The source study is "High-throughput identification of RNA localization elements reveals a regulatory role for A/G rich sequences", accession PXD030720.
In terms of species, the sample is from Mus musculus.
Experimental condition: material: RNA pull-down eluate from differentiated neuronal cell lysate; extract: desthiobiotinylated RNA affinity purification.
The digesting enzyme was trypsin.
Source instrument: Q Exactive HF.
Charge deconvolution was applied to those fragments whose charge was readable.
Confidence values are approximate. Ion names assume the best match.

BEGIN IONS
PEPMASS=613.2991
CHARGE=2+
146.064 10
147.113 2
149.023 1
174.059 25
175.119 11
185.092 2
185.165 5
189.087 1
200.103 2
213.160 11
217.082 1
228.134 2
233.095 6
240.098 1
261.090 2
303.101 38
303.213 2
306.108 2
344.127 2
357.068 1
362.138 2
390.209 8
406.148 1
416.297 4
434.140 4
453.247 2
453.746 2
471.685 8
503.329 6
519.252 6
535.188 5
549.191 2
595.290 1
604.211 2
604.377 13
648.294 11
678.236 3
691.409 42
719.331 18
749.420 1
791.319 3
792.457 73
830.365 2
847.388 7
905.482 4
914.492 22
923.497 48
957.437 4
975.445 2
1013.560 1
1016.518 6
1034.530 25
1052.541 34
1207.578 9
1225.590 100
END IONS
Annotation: {"146.064": "a1", "174.059": "b1", "175.119": "y1", "189.087": "int TS", "233.095": "int MT", "261.090": "int EM", "303.101": "b2", "303.213": "y2", "344.127": "int EMT-18", "362.138": "int EMT", "406.148": "a3", "416.297": "y3", "434.140": "b3", "453.247": "y8-18^2+", "453.746": "y8-18^2+ M+1", "503.329": "y4", "535.188": "b4", "604.211": "b5-18", "604.377": "y5", "691.409": "y6", "792.457": "y7", "905.482": "y8-18", "923.497": "y8", "1034.530": "y9-18", "1052.541": "y9", "1225.590": "precursor"}
Call: (+42.01)-MEMTSTSLKR - 0.99
Modifications: acetylation on the N-terminus; Theoretical neutral mass: 1224.5842 Da; Precursor mass error: -0.5 ppm; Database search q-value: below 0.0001; Protein: Pseudouridylate synthase 7 homolog (Pus7, Q91VU7); Taxon: Mus musculus; Measured neutral mass: 1224.584 Da